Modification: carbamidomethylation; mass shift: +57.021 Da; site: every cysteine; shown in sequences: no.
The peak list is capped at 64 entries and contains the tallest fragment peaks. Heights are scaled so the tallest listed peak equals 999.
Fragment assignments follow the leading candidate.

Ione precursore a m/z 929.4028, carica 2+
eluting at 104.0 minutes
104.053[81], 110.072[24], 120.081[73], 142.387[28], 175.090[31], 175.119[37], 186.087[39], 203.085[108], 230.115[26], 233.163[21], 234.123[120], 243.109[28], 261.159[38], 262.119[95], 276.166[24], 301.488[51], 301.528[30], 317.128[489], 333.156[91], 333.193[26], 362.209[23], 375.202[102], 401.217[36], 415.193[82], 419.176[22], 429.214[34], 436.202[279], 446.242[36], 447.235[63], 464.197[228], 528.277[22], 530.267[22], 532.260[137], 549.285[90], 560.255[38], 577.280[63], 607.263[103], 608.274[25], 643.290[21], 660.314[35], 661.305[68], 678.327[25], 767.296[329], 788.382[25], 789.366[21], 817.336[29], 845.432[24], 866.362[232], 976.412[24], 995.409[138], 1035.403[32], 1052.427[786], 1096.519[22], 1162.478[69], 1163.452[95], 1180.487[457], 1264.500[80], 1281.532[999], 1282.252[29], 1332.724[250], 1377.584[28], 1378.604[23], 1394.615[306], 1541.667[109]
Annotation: 175.12 = y1 +R; 276.17 = y2 +T; 333.19 = y3 +G; 447.24 = y4 +N; 607.26 = y5 +C; 767.30 = y6 +C; 866.36 = y7 +V; 995.41 = y8 +E; 1052.43 = y9 +G; 1180.49 = y10 +Q; 1281.53 = y11 +T; 1394.62 = y12 +L; 1541.67 = y13 +F; 203.09 = b2 +MA; 317.13 = b3 +N; 464.20 = b4 +F; 577.28 = b5 +L; 678.33 = b6 +T; 1035.40 = y9-NH3; 1162.48 = y10-H2O; 1163.45 = y10-NH3; 1264.50 = y11-NH3; 1377.58 = y12-NH3; 560.26 = b5-NH3; 660.31 = b6-H2O; 661.31 = b6-NH3; 788.38 = b7-H2O; 789.37 = b7-NH3; 175.09 = a2; 436.20 = a4; 549.29 = a5; 186.09 = internal AN; 230.12 = internal TQ; 234.12 = internal NF-CO; 261.16 = internal FL; 262.12 = internal NF; 333.16 = internal ANF; 362.21 = internal FLT; 375.20 = internal NFL; 446.24 = internal ANFL; 104.05 = imm M; 120.08 = imm F
Ranking: {"MANFLTQGEVCCNGTR": "99%"}
Mods: only the fixed ones
Chemical formula: C74H120N24O26S3
Calculated monoisotopic mass: 1856.7968 Da
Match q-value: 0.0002
Measured neutral mass: 1856.791 Da
Specificity: one end was not made by the enzyme

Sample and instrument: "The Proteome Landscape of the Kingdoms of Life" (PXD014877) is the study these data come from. The sample: organism: Gallus gallus; fraction: high-pH fraction 7. The peptides come from proteins digested with trypsin. Instrument = Q Exactive; fragmentation = HCD.